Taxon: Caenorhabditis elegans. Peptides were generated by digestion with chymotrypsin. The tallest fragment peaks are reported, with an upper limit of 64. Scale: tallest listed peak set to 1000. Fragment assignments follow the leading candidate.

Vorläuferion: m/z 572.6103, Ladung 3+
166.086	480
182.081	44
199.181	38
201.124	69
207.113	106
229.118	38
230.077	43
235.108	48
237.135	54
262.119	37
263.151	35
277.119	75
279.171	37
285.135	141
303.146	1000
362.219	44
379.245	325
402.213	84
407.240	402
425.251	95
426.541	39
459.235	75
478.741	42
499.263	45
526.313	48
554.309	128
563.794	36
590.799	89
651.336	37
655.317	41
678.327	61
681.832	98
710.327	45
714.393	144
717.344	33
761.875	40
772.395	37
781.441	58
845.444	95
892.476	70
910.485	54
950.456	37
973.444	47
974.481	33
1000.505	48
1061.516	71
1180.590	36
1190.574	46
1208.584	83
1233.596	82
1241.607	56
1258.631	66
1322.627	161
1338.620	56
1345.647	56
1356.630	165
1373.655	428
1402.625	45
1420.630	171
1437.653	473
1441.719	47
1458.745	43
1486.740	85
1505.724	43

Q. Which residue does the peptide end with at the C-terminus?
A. F, phenylalanine.

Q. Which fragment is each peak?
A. 166.086 (y1), 279.171 (y2), 717.344 (b6), 845.444 (b7), 974.481 (b8), 1061.516 (b9), 1208.584 (b10), 1322.627 (b11), 1437.653 (b12), 781.441 (b7-CH4SO), 910.485 (b8-CH4SO), 478.741 (b8-H2O(2+)), 1190.574 (b10-H2O), 1258.631 (b11-CH4SO), 1373.655 (b12-CH4SO), 1420.630 (b12-NH3), 710.327 (b12-H2O(2+)), 1486.740 (b13-CH4SO), 1180.590 (a10)

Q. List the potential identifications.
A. GM[+15.9949]KRNNKESFNDLF
Estimated confidence: 99%

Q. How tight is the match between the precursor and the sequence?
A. Using the theoretical m/z of 572.6105, one obtains an error of -0.4 ppm.

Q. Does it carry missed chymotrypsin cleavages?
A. The number of missed sites is 2: after F10 and L13.